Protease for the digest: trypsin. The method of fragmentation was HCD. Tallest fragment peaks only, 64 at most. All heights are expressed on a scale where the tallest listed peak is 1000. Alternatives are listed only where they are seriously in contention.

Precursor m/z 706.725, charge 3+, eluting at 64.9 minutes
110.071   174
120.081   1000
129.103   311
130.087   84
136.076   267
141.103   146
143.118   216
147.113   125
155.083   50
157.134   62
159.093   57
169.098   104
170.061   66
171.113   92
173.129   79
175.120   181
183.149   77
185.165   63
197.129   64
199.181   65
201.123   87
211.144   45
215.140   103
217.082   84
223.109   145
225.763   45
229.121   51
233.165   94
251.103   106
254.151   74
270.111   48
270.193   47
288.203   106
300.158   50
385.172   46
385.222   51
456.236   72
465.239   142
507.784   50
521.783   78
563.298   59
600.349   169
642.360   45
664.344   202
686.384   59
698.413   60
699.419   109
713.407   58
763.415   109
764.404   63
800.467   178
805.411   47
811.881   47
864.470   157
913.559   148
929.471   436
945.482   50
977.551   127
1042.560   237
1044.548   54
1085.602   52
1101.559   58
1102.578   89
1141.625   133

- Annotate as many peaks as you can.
  y1 +R 175.12
y2 +L 288.20
y4 +QM(+15.99) 563.30
y5 +T 664.34
y6 +V 763.42
y7 +T 864.47
y8 +L 977.55
b2 +LR 270.19
b3 +D 385.22
b6 +GVT 642.36
b7 +A 713.41
b9 +TD 929.47
b9++ 465.24
b10 +L 1042.56
b10++ 521.78
b11 +V 1141.63
y5-CH4SO 600.35
y6-CH4SO 699.42
y7-CH4SO 800.47
b9-H2O++ 456.24

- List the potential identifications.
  {"LRDGVTATDLVLTVTQM(+15.99)LR": "very strong"}

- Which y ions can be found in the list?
  y1, y2, y4, y5, y6, y7 and y8.